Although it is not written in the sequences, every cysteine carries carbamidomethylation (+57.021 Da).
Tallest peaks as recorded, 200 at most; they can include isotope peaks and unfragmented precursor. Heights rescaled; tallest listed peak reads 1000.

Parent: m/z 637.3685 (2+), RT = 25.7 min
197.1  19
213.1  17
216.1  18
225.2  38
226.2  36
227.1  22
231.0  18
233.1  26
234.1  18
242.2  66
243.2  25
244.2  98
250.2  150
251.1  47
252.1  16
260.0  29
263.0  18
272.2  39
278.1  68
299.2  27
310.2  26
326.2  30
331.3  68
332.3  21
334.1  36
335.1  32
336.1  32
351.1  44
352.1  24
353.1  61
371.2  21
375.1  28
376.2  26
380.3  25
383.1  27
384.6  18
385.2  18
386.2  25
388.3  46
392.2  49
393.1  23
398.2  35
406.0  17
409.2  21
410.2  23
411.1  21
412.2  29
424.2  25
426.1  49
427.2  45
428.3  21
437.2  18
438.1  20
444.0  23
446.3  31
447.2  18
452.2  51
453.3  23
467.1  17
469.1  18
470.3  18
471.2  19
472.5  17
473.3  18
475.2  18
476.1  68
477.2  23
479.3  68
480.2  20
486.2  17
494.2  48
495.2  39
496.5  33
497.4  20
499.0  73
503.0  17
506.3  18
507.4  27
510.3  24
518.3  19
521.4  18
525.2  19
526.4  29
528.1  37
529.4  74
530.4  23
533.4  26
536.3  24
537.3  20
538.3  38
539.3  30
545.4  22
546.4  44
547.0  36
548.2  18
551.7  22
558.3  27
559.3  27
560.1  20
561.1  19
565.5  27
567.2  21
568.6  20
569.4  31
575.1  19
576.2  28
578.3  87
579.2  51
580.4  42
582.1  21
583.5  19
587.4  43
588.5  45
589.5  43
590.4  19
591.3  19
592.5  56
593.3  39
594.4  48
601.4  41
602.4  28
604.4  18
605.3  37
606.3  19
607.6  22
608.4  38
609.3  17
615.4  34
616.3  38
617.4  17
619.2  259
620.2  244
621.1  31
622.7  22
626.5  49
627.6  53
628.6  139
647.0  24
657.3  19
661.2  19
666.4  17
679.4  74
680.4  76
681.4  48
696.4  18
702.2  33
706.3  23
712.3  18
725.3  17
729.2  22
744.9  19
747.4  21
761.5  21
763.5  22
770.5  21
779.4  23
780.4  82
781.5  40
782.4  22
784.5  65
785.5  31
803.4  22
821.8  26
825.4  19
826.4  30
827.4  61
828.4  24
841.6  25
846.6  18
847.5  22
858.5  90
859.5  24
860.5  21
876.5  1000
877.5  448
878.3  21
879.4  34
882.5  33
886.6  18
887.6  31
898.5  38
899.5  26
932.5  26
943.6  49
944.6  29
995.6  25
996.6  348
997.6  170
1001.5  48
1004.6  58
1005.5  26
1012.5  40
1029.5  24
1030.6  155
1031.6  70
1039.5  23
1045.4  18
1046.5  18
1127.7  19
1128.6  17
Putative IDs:
- VGLKPVWYSPK (firm, 99%)
Modifications: none | Chemical formula: C63H96N14O14 | Error: -0.5 ppm | Share of listed intensity explained: 30% | Backbone bonds with an ion: 7 of 10 | Protein's organism: Homo sapiens | Cleavage: one end was not made by the enzyme
Peak assignments:
y2	244.2
y3	331.3
y5	680.4
y6	779.4
y7	876.5
y8	1004.6
b4	398.2
b6	594.4
b7	780.4
b8	943.6
b9	1030.6
y7-18	858.5
b4-18	380.3
b7-17	763.5
a3	242.2
p-18^2	628.6
b7 13C	781.5
y7 13C	877.5
b8 13C	944.6
y8 13C	1005.5
b9 13C	1031.6

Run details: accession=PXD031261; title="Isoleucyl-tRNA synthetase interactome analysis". organism=Homo sapiens. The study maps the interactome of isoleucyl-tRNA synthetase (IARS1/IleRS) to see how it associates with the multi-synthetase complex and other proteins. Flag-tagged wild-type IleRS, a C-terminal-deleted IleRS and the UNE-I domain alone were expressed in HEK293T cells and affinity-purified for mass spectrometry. Sample details: strain: HEK293T; material: cells (anti-Flag affinity purification eluate); treatment: bait: Flag-tagged IARS1 construct; extract: anti-Flag immunoprecipitation, in-gel trypsin digest. The protease used was trypsin. The instrument in this experiment was Orbitrap Fusion Lumos. Fragment m/z values are accurate only to about 0.5.